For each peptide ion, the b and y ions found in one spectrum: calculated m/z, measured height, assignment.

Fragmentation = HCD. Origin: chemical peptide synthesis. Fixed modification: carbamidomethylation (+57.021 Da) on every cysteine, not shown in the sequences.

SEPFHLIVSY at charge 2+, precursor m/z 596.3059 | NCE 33
182.0812 89 [y1]
217.0819 31 [b2]
269.1132 100 [y2]
314.1347 1 [b3]
356.1767 2 [b6^2]
368.1816 4 [y3]
412.7187 2 [b7^2]
461.2031 1 [b4]
481.2657 1 [y4]
488.2686 2 [y8^2]
594.3497 3 [y5]
598.2620 19 [b5]
711.3461 49 [b6]
731.4086 3 [y6]
824.4301 45 [b7]
878.4771 1 [y7]
923.4985 23 [b8]
975.5298 14 [y8]
1010.5306 6 [b9]

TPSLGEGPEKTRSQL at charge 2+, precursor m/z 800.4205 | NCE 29
199.1077 24 [b2]
260.1605 2 [y2]
286.1397 23 [b3]
347.1925 1 [y3]
399.2238 16 [b4]
456.2453 9 [b5]
479.7694 2 [y8^2]
503.2936 9 [y4]
508.2802 12 [y9^2]
549.2773 2 [b11^2]
572.8015 6 [y10^2]
585.2878 30 [b6]
601.3122 32 [y11^2]
604.3413 28 [y5]
627.3279 11 [b12^2]
642.3093 11 [b7]
657.8542 42 [y12^2]
670.8439 5 [b13^2]
701.3702 72 [y13^2]
732.4363 18 [y6]
734.8732 35 [b14^2]
749.8966 100 [y14^2]
861.4789 3 [y7]
868.4047 5 [b9]
958.5316 41 [y8]
996.4996 6 [b10]
1015.5531 85 [y9]
1144.5957 22 [y10]
1201.6172 82 [y11]
1253.6484 2 [b12]
1314.7012 15 [y12]
1401.7333 25 [y13]

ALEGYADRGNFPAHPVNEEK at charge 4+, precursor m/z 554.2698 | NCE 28
147.1128 5 [y1]
185.1284 21 [b2]
276.1554 7 [y2]
314.1711 1 [b3]
358.1847 4 [y6^2]
426.7141 5 [y7^2]
498.9198 1 [y13^3]
510.7591 6 [y9^2]
519.2409 1 [y4]
537.2621 3 [y14^3]
560.9412 6 [y15^3]
584.2933 2 [y10^2]
615.2956 6 [y16^3]
618.3093 1 [y5]
634.3027 47 [y17^3]
669.8255 1 [y12^2]
677.3170 100 [y18^3]
715.0116 6 [y19^3]
715.3621 33 [y6]
747.8760 1 [y13^2]
805.3895 1 [y14^2]
840.9081 2 [y15^2]
852.4210 3 [y7]
922.4398 1 [y16^2]
923.4581 2 [y8]
950.9504 2 [y17^2]
1020.5109 2 [y9]

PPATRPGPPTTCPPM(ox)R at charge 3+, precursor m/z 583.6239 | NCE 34
175.1190 12 [y1]
195.1128 5 [b2]
258.6336 5 [y4^2]
338.6489 2 [y5^2]
339.1901 3 [b7^2]
387.7165 4 [b8^2]
419.2071 3 [y3]
516.2599 15 [y4]
536.7493 5 [y9^2]
565.2601 3 [y10^2]
617.3058 6 [b12^2]
676.2905 6 [y5]
742.3608 11 [y13^2]
777.3382 5 [y6]
777.8794 33 [y14^2]
826.4058 100 [y15^2]
975.4387 3 [y8]

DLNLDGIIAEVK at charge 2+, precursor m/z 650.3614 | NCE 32
147.1128 15 [y1]
229.1183 88 [b2]
246.1812 34 [y2]
343.1612 100 [b3]
375.2238 16 [y3]
446.2609 45 [y4]
456.2453 10 [b4]
479.2844 1 [y9^2]
536.3058 1 [y10^2]
559.3450 40 [y5]
628.2937 2 [b6]
672.4291 7 [y6]
729.4505 52 [y7]
741.3777 2 [b7]
844.4775 83 [y8]
854.4618 2 [b8]
925.4989 1 [b9]
957.5615 30 [y9]
1071.6045 28 [y10]

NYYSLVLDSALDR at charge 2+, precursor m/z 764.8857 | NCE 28
175.1190 26 [y1]
278.1135 56 [b2]
290.1459 7 [y2]
441.1768 49 [b3]
474.2671 5 [y4]
528.2089 9 [b4]
561.2991 35 [y5]
641.2930 4 [b5]
676.3260 55 [y6]
707.8643 7 [y12^2]
740.3614 12 [b6]
789.4101 100 [y7]
888.4785 82 [y8]
1001.5626 31 [y9]
1088.5946 70 [y10]
1251.6580 46 [y11]

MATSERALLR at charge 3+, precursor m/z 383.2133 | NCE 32
175.1190 25 [y1]
203.0849 5 [b2]
288.2030 4 [y2]
304.1326 1 [b3]
314.7163 9 [y5^2]
379.2376 3 [y6^2]
401.2871 3 [y3]
422.7536 11 [y7^2]
472.3242 10 [y4]
473.2774 55 [y8^2]
508.7960 100 [y9^2]
844.4999 1 [y7]

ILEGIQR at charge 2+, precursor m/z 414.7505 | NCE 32
175.1190 1 [y1]
227.1754 14 [b2]
356.2180 1 [b3]
358.2085 2 [y6^2]
473.2831 22 [y4]
602.3256 100 [y5]
715.4097 49 [y6]

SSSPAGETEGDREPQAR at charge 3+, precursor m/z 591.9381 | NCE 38
175.0713 7 [b2]
175.1190 12 [y1]
246.1561 2 [y2]
262.1034 1 [b3]
359.1561 1 [b4]
374.2146 1 [y3]
378.7092 20 [y6^2]
436.2227 1 [y7^2]
464.7334 16 [y8^2]
471.2674 26 [y4]
529.2547 4 [y9^2]
579.7785 23 [y10^2]
600.3100 6 [y5]
644.2998 7 [y11^2]
672.8105 90 [y12^2]
708.3291 100 [y13^2]
756.4111 3 [y6]
756.8555 67 [y14^2]
800.3715 18 [y15^2]
843.8875 2 [y16^2]
846.3476 1 [b9]